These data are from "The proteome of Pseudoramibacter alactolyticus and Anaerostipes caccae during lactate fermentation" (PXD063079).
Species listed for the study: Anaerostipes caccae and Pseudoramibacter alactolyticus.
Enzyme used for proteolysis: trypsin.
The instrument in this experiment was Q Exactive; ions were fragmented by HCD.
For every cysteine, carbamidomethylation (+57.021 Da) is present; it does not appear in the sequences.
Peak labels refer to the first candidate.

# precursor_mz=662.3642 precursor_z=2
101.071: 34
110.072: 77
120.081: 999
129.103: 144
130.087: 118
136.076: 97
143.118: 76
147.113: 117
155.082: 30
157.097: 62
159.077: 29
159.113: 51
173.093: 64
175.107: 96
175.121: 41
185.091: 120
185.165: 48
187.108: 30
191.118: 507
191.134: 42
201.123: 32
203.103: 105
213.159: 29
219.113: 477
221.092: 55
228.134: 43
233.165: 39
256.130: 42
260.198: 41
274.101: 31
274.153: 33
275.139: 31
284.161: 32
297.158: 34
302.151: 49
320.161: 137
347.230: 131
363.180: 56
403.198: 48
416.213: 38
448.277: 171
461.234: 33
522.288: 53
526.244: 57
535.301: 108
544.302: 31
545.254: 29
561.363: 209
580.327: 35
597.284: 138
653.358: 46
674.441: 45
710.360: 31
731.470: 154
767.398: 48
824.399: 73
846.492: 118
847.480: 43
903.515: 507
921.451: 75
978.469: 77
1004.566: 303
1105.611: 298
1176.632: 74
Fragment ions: 120.081 -> imm F; 129.103 -> y1-H2O; 130.087 -> y1-NH3; 147.113 -> y1; 155.082 -> internal AT-H2O; 159.077 -> internal TG; 173.093 -> internal AT; 175.107 -> internal TT-CO; 185.091 -> internal TT-H2O; 191.118 -> a2; 201.123 -> internal SL; 203.103 -> internal TT; 219.113 -> b2; 260.198 -> y2; 302.151 -> b3-H2O; 320.161 -> b3; 347.230 -> y3; 403.198 -> b4-H2O; 448.277 -> y4; 544.302 -> y11-H2O++; 561.363 -> y5; 653.358 -> p-H2O++; 674.441 -> y6; 731.470 -> y7; 846.492 -> y8; 903.515 -> y9; 1004.566 -> y10; 1105.611 -> y11
Call: FATTGDGILTSLK
How sure: secure, 99%
PTMs: none
Backbone bonds with an ion: 11 of 12
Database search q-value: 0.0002
Species: Anaerostipes caccae